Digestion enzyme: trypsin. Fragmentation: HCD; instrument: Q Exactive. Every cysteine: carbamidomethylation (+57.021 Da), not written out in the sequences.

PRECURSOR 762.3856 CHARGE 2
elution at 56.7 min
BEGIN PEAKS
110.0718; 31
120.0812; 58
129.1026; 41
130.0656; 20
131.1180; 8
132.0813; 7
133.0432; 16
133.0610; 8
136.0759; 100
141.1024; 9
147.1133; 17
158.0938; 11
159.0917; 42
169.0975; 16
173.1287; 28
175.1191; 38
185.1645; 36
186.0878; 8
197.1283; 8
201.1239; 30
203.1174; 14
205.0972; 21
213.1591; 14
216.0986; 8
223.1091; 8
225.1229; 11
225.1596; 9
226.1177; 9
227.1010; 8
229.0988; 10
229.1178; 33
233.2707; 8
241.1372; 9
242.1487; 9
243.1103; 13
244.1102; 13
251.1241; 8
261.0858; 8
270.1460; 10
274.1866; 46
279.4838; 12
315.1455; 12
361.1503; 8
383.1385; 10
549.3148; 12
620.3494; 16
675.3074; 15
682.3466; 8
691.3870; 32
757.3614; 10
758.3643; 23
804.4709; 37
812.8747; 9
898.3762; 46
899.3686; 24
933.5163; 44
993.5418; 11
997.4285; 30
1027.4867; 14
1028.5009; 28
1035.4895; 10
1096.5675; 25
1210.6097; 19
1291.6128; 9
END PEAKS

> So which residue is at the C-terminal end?
Arginine (R).

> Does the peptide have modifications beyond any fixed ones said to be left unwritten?
No modification to report.

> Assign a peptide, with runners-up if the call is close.
ANQNYELAANLFR
Confidence: near certain, 99%
Alternative assignments: none

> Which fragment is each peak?
120.08 = F immonium, 136.08 = Y immonium, 158.09 = a2, 175.12 = y1, 186.09 = b2, 549.31 = y4, 620.35 = y5, 691.39 = y6, 804.47 = y7, 933.52 = y8, 1096.57 = y9, 1210.61 = y10

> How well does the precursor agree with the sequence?
The computed m/z is 762.3837; the error is therefore +2.5 ppm.

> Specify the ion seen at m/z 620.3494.
The peak at m/z 620.3494 is the ion y5, which here means the last 5 residues (ANLFR), charge 1+.

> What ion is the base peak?
What appears at m/z 136.0759 is Y immonium, namely the immonium ion of tyrosine.

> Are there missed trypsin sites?
Zero missed sites.